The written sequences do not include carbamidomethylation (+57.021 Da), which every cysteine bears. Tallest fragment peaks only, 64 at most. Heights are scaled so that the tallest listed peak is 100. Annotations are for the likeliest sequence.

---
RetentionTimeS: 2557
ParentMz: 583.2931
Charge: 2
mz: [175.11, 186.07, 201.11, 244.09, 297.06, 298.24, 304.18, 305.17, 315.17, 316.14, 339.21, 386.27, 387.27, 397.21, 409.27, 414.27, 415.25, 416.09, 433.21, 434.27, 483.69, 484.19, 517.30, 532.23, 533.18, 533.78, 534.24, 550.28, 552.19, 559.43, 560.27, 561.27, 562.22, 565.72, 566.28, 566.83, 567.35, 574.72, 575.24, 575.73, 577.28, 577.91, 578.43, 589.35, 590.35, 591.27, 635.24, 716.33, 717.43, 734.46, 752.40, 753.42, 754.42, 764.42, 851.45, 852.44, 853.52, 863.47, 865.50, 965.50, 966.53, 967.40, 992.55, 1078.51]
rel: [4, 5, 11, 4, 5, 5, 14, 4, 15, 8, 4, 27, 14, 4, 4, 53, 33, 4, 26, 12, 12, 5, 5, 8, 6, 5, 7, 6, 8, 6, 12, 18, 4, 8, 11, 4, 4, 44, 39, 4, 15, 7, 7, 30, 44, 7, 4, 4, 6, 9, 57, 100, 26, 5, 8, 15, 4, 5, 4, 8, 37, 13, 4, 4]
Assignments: 175.11 is y1, 304.18 is y2, 433.21 is y3, 532.23 is y4, 589.35 is y5, 752.40 is y6, 851.45 is y7, 965.50 is y8, 483.69 is y8^2, 533.78 is y9^2, 201.11 is b2, 315.17 is b3, 414.27 is b4, 577.28 is b5, 298.24 is b3-NH3, 397.21 is b4-NH3, 559.43 is b5-H2O, 560.27 is b5-NH3, 716.33 is b7-NH3, 386.27 is a4, 574.72 is parent-H2O^2, 575.24 is parent-NH3^2
Ranking: {"VTNVYGVEER": "confident"}
Mods: none
Elemental formula: C50H80N14O18
Matched intensity: 45%
Source protein: RmlD-like substrate binding domain-containing protein (AB1Y20_014353, A0AB34IG50)
Protein's organism: Prymnesium parvum
Neutral mass: 1164.572 Da
Order not shown by the fragments: none

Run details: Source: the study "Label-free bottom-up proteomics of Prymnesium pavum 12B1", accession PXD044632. Species of origin: Prymnesium parvum. The sample: strain: 12B1; material: lyophilized cell pellet; extract: tryptic peptides (urea/SDS lysate). Protein cleavage by trypsin. Recorded with CID fragmentation (instrument: Orbitrap Fusion). MS2 resolution: low (0.5 m/z tolerance).